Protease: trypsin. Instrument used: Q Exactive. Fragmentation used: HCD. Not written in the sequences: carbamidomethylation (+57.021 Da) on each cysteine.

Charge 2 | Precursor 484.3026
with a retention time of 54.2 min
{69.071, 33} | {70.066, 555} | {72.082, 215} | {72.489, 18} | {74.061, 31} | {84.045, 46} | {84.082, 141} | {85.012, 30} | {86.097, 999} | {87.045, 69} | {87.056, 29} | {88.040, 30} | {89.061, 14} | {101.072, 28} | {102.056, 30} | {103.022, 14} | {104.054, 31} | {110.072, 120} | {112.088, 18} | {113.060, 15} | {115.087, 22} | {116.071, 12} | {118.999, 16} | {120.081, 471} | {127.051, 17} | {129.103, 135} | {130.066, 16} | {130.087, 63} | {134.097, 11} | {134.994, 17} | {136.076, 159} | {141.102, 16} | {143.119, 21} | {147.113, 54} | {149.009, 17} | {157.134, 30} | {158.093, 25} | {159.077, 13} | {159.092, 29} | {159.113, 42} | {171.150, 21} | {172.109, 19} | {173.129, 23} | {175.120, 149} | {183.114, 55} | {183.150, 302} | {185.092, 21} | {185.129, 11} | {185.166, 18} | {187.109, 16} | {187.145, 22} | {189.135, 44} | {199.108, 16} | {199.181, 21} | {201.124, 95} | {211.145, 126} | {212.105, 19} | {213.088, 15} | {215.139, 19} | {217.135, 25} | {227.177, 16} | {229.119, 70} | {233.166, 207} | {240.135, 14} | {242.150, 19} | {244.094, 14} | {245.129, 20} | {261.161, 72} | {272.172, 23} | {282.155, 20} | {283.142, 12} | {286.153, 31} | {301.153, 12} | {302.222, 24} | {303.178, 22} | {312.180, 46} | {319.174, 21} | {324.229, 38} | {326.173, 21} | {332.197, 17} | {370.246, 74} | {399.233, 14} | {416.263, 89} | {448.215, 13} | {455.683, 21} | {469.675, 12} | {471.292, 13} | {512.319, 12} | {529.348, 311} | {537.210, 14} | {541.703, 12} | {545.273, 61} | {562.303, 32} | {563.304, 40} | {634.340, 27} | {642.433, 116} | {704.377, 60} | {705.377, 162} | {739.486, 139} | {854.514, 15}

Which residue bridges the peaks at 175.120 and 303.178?
The residue matching the gap of 128.058 is glutamine (Q), residue mass 128.059.

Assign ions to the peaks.
70.07 -> P immonium, 84.05 -> Q-NH3 immonium, 86.10 -> L/I immonium, 88.04 -> D immonium, 101.07 -> Q immonium, 112.09 -> R-NH3 immonium, 158.09 -> y_1-NH3, 175.12 -> y_1, 183.15 -> PI-CO internal, 185.09 -> DP-CO internal, 199.18 -> IL-CO internal, 201.12 -> a_2, 211.15 -> PI internal, 213.09 -> DP internal, 227.18 -> IL internal, 229.12 -> b_2, 242.15 -> LQ internal, 286.15 -> y_2-NH3, 303.18 -> y_2, 324.23 -> PIL internal, 326.17 -> b_3, 370.25 -> y_6++, 399.23 -> y_3-NH3, 416.26 -> y_3, 512.32 -> y_4-NH3, 529.35 -> y_4, 642.43 -> y_5, 739.49 -> y_6, 854.51 -> y_7

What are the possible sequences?
IDPILLQR (99%)